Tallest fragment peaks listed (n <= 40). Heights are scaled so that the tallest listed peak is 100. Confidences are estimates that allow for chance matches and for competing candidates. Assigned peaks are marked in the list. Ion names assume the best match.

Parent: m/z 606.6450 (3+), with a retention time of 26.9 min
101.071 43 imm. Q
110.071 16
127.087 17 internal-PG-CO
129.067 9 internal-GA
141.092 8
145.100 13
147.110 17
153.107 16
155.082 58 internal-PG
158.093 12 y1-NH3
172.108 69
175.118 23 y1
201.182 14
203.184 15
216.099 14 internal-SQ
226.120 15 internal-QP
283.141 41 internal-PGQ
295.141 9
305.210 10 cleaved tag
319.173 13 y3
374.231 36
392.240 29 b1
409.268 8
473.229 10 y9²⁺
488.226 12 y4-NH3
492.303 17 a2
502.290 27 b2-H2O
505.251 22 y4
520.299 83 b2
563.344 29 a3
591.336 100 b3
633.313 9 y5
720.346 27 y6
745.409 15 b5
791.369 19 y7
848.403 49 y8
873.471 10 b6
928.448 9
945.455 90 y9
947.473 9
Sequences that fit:
* (+304.21)-SQAPGQPGASQWGSR (high)
PTMs: an iTRAQ 8-plex tag on the N-terminus | Calculated monoisotopic mass: 1816.9123 Da | Explained intensity: 77% | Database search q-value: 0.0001 | Precursor neutral mass: 1816.913 Da | Order not shown by the fragments: P4-G5, G13-S14

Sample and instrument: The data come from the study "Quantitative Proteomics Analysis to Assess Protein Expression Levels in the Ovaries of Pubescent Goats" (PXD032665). Organism(s): Capra hircus. Digested with trypsin. The spectra were recorded on Q Exactive HF.